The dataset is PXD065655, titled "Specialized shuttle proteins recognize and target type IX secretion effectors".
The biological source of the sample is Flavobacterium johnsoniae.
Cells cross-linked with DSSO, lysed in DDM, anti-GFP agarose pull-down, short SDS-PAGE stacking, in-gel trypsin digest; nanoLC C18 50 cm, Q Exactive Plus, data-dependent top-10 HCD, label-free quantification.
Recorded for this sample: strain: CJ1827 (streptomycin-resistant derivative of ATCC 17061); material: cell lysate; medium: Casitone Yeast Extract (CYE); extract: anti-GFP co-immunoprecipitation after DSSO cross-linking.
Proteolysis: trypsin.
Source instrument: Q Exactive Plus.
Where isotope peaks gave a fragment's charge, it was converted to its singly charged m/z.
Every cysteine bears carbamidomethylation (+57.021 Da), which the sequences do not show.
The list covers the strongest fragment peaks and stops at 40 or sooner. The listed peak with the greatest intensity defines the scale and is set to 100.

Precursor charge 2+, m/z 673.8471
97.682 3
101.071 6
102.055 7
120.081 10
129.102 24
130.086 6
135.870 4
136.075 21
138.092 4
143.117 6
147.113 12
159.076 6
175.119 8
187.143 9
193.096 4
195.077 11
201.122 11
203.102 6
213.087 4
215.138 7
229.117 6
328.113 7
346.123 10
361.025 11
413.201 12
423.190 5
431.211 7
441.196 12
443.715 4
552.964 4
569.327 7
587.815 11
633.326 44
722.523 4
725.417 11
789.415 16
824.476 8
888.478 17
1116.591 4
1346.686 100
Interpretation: ETDIVK[Formyl]PLM[Oxidation]EK
Match confidence: 90%
Chemical formula: C58H99N13O21S | Calculated mass: 1345.6799 Da | Error: -0.2 ppm | Share of listed intensity explained: 62% | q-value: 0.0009
Matched peaks:
97.682 3 unassigned
101.071 6 unassigned
102.055 7 a1
120.081 10 unassigned
129.102 24 y1-H2O
130.086 6 y1-NH3
135.870 4 unassigned
136.075 21 unassigned
138.092 4 unassigned
143.117 6 unassigned
147.113 12 y1
159.076 6 unassigned
175.119 8 unassigned
187.143 9 unassigned
193.096 4 unassigned
195.077 11 unassigned
201.122 11 unassigned
203.102 6 a2
213.087 4 b2-H2O
215.138 7 unassigned
229.117 6 unassigned
328.113 7 b3-H2O
346.123 10 b3
361.025 11 unassigned
413.201 12 unassigned
423.190 5 y3
431.211 7 unassigned
441.196 12 b4-H2O
443.715 4 unassigned
552.964 4 unassigned
569.327 7 y5-CH4SO
587.815 11 unassigned
633.326 44 y5
722.523 4 unassigned
725.417 11 y6-CH4SO
789.415 16 y6
824.476 8 unassigned
888.478 17 y7
1116.591 4 y9
1346.686 100 prec